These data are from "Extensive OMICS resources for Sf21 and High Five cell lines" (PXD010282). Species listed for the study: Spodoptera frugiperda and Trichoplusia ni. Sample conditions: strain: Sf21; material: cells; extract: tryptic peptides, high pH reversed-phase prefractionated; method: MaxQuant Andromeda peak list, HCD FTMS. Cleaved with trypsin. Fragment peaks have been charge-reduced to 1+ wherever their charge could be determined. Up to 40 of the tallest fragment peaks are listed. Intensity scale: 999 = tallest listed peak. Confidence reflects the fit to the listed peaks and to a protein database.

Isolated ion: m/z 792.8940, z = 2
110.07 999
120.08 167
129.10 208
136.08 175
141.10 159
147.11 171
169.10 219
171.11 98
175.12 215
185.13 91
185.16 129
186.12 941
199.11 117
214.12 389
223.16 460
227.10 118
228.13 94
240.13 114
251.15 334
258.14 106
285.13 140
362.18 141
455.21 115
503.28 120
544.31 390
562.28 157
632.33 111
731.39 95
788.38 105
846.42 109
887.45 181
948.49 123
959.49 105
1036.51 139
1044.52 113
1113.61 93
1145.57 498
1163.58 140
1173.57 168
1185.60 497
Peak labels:
- y1 +K, 147.11
- y4 +LNE, 503.28
- y5 +E, 632.33
- y6 +V, 731.39
- y7 +D, 846.42
- y10 +PEL, 1185.60
- b2 +NV, 214.12
- y1-H2O, 129.10
- y2-H2O, 258.14
- a2, 186.12
- internal DPEL, 455.21
Possible peptides:
1. NVADPELDVELNEK: 99%
Modified residues: none | Molecular formula: C67H109N17O27 | Calculated monoisotopic mass: 1583.7679 Da | Error: +3.5 ppm | Explained intensity: 32% | Measured neutral mass: 1583.773 Da | Stretches of unproven order: N1-V2, A3-D4, P5-L7, L11-E13